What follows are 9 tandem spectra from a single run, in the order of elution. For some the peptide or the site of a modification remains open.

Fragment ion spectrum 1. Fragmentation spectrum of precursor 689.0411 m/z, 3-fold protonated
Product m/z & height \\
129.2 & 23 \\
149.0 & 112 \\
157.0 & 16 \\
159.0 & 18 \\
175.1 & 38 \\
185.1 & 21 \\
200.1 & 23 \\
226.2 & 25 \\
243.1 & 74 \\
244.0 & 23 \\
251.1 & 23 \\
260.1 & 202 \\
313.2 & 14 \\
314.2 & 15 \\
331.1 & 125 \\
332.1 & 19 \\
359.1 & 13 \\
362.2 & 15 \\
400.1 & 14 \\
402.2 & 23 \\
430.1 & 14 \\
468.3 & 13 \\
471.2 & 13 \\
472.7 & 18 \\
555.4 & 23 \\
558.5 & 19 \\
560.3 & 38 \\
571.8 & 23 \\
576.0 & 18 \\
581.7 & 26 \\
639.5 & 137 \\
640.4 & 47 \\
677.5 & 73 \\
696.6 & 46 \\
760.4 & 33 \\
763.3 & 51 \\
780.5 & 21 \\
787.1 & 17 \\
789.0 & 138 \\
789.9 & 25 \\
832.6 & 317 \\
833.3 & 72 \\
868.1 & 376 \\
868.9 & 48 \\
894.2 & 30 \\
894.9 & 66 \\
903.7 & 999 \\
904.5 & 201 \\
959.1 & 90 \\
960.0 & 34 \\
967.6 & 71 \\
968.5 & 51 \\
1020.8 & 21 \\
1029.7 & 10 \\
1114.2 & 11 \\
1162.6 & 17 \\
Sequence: MQAASGQLQQSHLLK(+42.01)QVR
Match probability: 0.80
Runners-up: -
Peak annotations:
y_1 175.1
b_2-NH3 243.1
b_2 260.1
b_3 331.1
y_17-H2O^3+ or y_10^2+ 639.5
y_11^2+ 696.6
y_12^2+ 760.4
y_13^2+ 789.0
y_14^2+ or b_15^2+ 832.6
y_15^2+ 868.1
y_16^2+ 903.7
y_17^2+ 967.6

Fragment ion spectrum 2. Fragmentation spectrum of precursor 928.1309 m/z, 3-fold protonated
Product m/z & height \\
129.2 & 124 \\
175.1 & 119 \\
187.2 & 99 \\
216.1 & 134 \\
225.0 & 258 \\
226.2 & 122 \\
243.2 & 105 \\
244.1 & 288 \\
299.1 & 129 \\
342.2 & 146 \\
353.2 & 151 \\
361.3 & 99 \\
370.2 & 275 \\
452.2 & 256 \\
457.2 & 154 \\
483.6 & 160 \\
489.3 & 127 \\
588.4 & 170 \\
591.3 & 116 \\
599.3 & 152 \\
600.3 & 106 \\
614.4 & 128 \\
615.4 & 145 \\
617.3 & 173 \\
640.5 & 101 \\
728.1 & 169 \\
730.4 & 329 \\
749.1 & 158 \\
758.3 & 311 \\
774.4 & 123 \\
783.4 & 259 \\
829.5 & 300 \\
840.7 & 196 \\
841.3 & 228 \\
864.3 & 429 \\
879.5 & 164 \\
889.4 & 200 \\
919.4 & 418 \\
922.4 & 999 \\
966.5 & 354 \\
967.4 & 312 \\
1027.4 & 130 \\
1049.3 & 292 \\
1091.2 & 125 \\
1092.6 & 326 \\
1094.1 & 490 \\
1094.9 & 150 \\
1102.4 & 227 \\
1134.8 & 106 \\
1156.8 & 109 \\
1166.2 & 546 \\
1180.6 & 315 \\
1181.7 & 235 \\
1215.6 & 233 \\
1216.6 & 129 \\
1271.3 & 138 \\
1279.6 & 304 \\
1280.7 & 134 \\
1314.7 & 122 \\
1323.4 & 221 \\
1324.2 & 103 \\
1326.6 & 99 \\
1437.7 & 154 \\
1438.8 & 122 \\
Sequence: HSQVFSTAEDN(+0.98)QSAVTIHVLQGERK
Match probability: 0.55
Runners-up: HSQVFSTAEDNQ(+0.98)SAVTIHVLQGERK [0.15]
The doubt is over which residue is modified.
Peak annotations, taking the likeliest candidate:
b_2 225.0
b_3 353.2
b_4 452.2
y_4 489.3
b_5 or y_5-H2O 599.3
y_5 617.3
y_11^2+ 640.5
y_6 730.4
y_14-H2O^2+ 774.4
y_14^2+ 783.4
y_7 829.5
b_8-NH3 or y_15^2+ 841.3
b_24^3+ 879.5
y_16-H2O^2+ 889.4
prec-H2O^3+ 922.4
y_8 966.5
b_19^2+ 1027.4
y_19^2+ 1049.3
y_20^2+ 1092.6
b_10 1102.4
y_21^2+ 1166.2
y_10 1180.6
y_10 isotope 1181.7
y_22^2+ 1215.6
y_11 or y_23^2+ 1279.6
y_24^2+ 1323.4
y_13 1437.7
y_13 isotope 1438.8

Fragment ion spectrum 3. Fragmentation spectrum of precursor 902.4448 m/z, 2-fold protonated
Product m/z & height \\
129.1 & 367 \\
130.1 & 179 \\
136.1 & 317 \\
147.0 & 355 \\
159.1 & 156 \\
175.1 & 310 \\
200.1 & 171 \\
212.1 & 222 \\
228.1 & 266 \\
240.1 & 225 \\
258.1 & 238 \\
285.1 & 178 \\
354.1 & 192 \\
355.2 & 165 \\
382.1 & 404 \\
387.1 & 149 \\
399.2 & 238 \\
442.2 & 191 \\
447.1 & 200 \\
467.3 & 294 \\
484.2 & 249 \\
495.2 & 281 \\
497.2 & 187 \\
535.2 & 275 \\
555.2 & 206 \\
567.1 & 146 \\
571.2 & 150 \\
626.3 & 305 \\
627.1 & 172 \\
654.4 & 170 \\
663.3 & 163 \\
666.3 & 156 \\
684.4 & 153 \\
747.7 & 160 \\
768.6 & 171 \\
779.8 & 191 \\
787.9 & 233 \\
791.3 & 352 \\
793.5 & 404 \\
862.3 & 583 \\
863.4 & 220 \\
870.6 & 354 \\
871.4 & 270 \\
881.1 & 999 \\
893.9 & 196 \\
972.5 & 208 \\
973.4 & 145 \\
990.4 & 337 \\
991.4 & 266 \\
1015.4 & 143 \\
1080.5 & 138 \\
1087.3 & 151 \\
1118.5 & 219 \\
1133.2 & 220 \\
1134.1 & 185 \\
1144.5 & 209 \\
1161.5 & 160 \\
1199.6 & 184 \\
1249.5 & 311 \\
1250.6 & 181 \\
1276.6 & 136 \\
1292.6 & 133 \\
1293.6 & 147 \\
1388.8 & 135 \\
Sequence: no reliable match

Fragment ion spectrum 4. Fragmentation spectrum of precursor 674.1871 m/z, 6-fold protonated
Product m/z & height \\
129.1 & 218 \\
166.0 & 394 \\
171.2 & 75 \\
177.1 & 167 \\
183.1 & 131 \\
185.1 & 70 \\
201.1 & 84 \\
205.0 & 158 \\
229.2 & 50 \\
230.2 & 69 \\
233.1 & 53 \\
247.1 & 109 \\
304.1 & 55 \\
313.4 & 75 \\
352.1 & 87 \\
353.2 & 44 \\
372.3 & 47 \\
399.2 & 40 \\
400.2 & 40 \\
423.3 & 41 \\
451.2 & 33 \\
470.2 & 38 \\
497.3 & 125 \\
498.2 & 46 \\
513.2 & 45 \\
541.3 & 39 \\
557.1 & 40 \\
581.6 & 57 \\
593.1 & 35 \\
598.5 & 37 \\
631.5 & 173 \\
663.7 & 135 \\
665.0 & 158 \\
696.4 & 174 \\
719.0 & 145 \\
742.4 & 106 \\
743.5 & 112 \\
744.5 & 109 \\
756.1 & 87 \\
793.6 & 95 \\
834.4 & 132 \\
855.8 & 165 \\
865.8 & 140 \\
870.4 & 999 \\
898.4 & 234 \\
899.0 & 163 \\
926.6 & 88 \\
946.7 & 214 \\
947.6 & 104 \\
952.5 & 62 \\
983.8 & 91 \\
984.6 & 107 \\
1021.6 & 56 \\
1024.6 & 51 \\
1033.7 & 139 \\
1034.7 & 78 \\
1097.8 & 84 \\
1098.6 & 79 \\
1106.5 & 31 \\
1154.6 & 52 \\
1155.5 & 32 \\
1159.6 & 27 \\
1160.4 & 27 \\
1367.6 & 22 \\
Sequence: VM(+15.99)GFIGGTSDRPAPISDKEVDAIMNRLQQVGDKPRPK selected as M+1
Match probability: 0.40
Runners-up: VM(+15.99)GFIGGTSDRPAPISDKEVDAIMN(+0.98)RLQQVGDKPRPK [0.35]; VM(+15.99)GFIGGTSDRPAPISDKEVDAIMNRLQ(+0.98)QVGDKPRPK [0.10]; VM(+15.99)GFIGGTSDRPAPISDKEVDAIMNRLQQ(+0.98)VGDKPRPK [0.05]
A deamidated peptide is hard to tell from a heavier isotope of the unmodified one.
Peak annotations, taking the likeliest candidate:
y_1-H2O 129.1
b_2-H2O 229.2
b_2 247.1
b_3 304.1
y_5^2+ 313.4
y_7^2+ 399.2
a_4 423.3
b_4 451.2
y_4 497.3
y_4 isotope 498.2
y_17^2+ 983.8
y_9 1024.6
y_19^2+ 1097.8
y_24^2+ 1367.6

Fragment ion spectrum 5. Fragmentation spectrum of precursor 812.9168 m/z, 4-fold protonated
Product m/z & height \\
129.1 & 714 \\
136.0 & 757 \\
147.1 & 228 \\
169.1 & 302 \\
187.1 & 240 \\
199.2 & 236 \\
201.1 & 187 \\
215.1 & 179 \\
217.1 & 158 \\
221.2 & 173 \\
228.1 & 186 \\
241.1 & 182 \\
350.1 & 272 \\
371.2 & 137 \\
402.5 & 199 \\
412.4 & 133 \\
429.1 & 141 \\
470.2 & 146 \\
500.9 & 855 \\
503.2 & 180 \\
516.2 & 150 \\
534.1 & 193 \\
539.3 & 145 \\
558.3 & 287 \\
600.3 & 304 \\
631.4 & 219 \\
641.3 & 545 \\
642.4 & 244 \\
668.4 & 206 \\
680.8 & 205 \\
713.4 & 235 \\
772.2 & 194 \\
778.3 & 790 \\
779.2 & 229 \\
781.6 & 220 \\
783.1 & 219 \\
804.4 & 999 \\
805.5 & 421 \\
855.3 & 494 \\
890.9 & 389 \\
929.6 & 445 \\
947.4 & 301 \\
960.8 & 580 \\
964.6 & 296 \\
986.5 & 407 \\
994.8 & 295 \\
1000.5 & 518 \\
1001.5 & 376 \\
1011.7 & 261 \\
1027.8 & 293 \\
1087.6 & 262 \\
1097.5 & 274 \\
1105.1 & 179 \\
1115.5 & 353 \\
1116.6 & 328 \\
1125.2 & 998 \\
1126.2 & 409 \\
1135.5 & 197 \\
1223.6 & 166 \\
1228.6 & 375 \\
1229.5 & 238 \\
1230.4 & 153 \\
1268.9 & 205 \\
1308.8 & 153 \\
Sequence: GYEIHISDEALKLLSEN(+0.98)GYDPVYGARPLK
Match probability: 0.80
Runners-up: -
Peak annotations:
y_1-H2O 129.1
imm(Y) 136.0
y_1 147.1
b_2 221.2
b_3 350.1
y_9^2+ 500.9
b_10^2+ or y_10^2+ 558.3
b_5 600.3
y_6 641.3
y_6 isotope 642.4
y_12^2+ or y_18-H2O^3+ 668.4
b_6 713.4
b_14-H2O^2+ or b_21^3+ 783.1
y_7 804.4
y_7 isotope 805.5
y_16^2+ or b_16-H2O^2+ 890.9
y_25^3+ 929.6
y_17^2+ 947.4
b_18^2+ 986.5
y_9 1000.5
y_9 isotope 1001.5
b_10-H2O 1097.5
b_10 or y_10 1115.5
b_20^2+ 1125.2
b_22^2+ 1223.6
b_11 1228.6
b_11 isotope 1229.5
y_23^2+ 1268.9

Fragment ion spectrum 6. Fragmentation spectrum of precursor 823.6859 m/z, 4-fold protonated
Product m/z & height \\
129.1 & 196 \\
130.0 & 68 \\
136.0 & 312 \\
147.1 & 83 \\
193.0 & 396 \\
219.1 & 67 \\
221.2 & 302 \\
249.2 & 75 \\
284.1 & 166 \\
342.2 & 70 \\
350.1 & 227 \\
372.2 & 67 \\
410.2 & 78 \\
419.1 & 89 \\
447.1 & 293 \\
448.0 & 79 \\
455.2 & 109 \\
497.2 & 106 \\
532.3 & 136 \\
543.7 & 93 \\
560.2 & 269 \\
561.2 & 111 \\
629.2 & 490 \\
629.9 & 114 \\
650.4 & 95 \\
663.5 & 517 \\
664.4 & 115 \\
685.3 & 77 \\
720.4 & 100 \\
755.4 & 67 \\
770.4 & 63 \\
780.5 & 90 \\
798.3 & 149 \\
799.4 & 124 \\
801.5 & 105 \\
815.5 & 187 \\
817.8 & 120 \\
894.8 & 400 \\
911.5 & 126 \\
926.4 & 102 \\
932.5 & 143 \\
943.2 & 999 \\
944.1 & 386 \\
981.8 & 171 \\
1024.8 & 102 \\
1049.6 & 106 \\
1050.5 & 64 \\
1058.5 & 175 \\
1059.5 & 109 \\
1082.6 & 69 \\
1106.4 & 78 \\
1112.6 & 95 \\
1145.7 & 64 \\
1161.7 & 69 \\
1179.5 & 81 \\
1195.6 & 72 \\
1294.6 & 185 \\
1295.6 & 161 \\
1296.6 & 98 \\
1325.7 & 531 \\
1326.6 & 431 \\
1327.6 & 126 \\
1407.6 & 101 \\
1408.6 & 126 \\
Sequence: GYEFIN(+0.98)DIKGGVIPGEYIPAVDKGIQEQLK
Match probability: 0.80
Runners-up: GYEFINDIKGGVIPGEYIPAVDKGIQEQ(+0.98)LK [0.10]
The doubt is over which residue is modified.
Peak annotations, taking the likeliest candidate:
y_1-H2O 129.1
imm(Y) 136.0
y_1 147.1
a_2 193.0
b_2 221.2
b_4^2+ 249.2
b_3 350.1
b_4 497.2
y_17^3+ 629.2
y_12^2+ 663.5
y_22^3+ 780.5
y_7-NH3 798.3
y_14^2+ 801.5
y_7 815.5
y_16^2+ or y_25^3+ 894.8
y_26^3+ 932.5
y_17^2+ 943.2
y_27^3+ 981.8
y_28^3+ 1024.8
y_9 1058.5
y_9 isotope 1059.5
y_21^2+ 1106.4
b_11 1195.6
b_12 1294.6
b_12 isotope 1295.6
y_12 1325.7
y_12 isotope 1326.6
b_13 1407.6

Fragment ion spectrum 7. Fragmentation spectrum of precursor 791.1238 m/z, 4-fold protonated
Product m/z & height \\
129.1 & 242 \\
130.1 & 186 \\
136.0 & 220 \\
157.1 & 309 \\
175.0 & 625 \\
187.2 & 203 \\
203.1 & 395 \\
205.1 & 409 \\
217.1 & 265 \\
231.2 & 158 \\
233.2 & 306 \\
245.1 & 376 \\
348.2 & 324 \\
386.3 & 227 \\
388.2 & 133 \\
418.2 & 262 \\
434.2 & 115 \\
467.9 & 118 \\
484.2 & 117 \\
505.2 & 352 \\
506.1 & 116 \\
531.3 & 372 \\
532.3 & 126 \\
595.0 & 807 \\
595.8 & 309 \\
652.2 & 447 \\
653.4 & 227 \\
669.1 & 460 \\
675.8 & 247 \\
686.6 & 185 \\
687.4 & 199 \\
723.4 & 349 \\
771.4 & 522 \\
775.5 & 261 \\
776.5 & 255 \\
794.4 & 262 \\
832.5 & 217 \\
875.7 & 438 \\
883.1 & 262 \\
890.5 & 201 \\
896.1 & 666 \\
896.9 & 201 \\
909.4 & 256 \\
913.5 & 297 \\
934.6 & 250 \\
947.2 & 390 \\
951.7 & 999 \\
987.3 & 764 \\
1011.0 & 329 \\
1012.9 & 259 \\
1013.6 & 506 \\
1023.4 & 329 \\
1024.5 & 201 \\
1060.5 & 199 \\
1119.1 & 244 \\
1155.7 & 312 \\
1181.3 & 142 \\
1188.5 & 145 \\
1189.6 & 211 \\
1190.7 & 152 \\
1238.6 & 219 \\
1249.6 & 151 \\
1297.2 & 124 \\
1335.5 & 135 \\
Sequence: MASGEPLNDDDRKPWLQALN(+0.98)DAAFAMQR
Match probability: 0.50
Runners-up: MASGEPLN(+0.98)DDDRKPWLQALNDAAFAMQR [0.20]; MASGEPLNDDDRKPWLQ(+0.98)ALNDAAFAMQR [0.20]
The doubt is over which residue is modified.
Peak annotations, taking the likeliest candidate:
y_1-H2O 157.1
y_1 or a_2 175.0
b_2 203.1
y_3 434.2
y_4 505.2
y_4 isotope 506.1
y_5 652.2
y_5 isotope 653.4
b_18^3+ 675.8
y_6 723.4
y_7 794.4
y_23^3+ 896.1
y_8 909.4
b_16^2+ 913.5
y_26^3+ 987.3
y_27^3+ 1011.0
b_18^2+ 1012.9
b_19-H2O^2+ 1060.5
y_21^2+ 1238.6

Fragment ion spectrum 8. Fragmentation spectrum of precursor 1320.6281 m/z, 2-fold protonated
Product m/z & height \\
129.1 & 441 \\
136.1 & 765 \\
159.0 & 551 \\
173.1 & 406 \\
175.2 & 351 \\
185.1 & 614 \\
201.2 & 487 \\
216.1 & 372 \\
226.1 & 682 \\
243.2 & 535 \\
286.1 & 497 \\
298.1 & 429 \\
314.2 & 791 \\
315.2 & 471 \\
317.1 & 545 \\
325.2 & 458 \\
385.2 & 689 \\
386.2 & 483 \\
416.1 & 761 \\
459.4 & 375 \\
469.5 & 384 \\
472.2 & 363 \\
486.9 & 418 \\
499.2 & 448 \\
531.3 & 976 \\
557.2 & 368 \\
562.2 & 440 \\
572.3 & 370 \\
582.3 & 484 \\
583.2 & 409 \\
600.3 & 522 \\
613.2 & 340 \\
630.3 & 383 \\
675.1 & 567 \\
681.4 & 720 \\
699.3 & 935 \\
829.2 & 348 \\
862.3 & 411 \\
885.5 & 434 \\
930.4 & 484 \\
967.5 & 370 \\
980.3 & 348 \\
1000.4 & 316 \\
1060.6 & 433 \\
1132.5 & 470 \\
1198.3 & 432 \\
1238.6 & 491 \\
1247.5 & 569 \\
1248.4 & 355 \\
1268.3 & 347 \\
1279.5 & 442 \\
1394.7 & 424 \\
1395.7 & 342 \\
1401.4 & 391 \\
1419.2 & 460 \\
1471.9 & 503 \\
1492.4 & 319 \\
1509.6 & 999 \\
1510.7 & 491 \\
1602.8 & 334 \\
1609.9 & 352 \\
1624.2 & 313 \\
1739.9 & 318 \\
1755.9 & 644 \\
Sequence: SLIASQVWDMN(+0.98)FDSDTNAIDVAVK
Match probability: 0.85
Runners-up: -
Molecular formula: C115H178N28O41S | Precursor error: -0.3 ppm | Intensity explained: 49%
Peak annotations:
y_1-H2O 129.1
imm(W) 159.0
a_2 173.1
b_2 201.2
a_3 286.1
b_3 314.2
y_3 317.1
b_4 385.2
y_4 416.1
b_5 472.2
y_5 531.3
b_6-H2O 582.3
b_6 600.3
b_7-H2O 681.4
b_7 699.3
y_8 829.2
b_8 885.5
y_9 930.4
b_9 1000.4
y_11 1132.5
y_12 1247.5
y_12 isotope 1248.4
y_13 1394.7
y_13 isotope 1395.7
y_14 1509.6
y_14 isotope 1510.7
y_16 1755.9

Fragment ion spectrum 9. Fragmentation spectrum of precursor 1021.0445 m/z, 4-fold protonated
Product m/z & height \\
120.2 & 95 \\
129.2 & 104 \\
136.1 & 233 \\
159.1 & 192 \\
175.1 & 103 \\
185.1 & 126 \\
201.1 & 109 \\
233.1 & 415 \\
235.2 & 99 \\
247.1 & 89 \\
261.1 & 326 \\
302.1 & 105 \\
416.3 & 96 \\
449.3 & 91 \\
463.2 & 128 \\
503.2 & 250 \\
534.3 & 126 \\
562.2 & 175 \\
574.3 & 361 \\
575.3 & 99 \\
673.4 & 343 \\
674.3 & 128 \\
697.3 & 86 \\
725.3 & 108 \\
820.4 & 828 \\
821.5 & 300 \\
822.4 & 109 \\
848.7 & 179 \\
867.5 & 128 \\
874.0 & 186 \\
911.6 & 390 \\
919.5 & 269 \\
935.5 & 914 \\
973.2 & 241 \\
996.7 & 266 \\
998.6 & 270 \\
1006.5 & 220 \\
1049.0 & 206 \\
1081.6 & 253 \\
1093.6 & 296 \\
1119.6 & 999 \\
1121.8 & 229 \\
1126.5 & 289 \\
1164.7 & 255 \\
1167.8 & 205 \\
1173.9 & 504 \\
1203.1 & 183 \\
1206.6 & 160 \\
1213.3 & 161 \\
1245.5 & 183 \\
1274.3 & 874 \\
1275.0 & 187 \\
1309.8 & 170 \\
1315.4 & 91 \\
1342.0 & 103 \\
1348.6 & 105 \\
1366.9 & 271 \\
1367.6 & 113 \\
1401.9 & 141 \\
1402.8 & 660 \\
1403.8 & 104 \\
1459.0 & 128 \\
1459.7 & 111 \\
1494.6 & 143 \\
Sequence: FLSDVYPDGFKGHTLTLSERNQLLAIASSVFVASQLR selected as M+1
Match probability: 0.60
Runners-up: FLSDVYPDGFKGHTLTLSERN(+0.98)QLLAIASSVFVASQLR [0.15]; FLSDVYPDGFKGHTLTLSERNQ(+0.98)LLAIASSVFVASQLR [0.10]
Peak annotations, taking the likeliest candidate:
imm(Y) 136.1
y_1 175.1
a_2 233.1
b_2 261.1
y_3 416.3
b_4 463.2
y_4 503.2
b_5 562.2
y_5 574.3
y_5 isotope 575.3
y_6 673.4
y_6 isotope 674.3
b_6 725.3
y_7 820.4
y_7 isotope 821.5
b_23^3+ 874.0
b_24^3+ 911.6
y_8 919.5
b_25^3+ 935.5
b_27^3+ 996.7
y_9 1006.5
y_10 1093.6
y_31^3+ 1119.6
y_11 1164.7
y_32^3+ 1173.9
y_33^3+ 1206.6
y_35^3+ 1274.3
y_13 1348.6
b_24^2+ 1366.9
b_26^2+ 1459.0
b_27^2+ 1494.6

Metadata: The protease used was trypsin. Fragmentation: HCD; instrument: Orbitrap Fusion. Fragment masses are of low resolution, good to about 0.5 m/z.